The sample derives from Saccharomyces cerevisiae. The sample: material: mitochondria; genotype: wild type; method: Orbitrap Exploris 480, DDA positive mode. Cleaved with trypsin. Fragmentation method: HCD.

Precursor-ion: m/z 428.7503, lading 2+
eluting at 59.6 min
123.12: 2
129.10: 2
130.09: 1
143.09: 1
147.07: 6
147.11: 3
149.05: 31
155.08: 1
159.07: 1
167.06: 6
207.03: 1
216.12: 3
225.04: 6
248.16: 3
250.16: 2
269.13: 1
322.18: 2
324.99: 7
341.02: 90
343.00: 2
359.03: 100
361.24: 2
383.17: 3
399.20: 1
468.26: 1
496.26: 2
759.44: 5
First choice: PGNNILTK
Probability correct: 0.90
PTMs: none; Chemical formula: C37H65N11O12; Theoretical neutral mass: 855.4814 Da; Mass error: +5.4 ppm; Intensity explained: 8%; Bond coverage: 7 of 7; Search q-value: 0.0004; Protein match: ATP synthase subunit 4, mitochondrial (ATP4, P05626); Location: 58-65; Measured neutral mass: 855.486 Da; Order not fixed by the main ion series: none
Fragment assignments: 129.10 y1-H2O | 130.09 y1-NH3 | 147.11 y1 | 155.08 b2 | 248.16 y2 | 269.13 b3 | 361.24 y3 | 383.17 b4 | 468.26 a5 | 496.26 b5 | 759.44 y7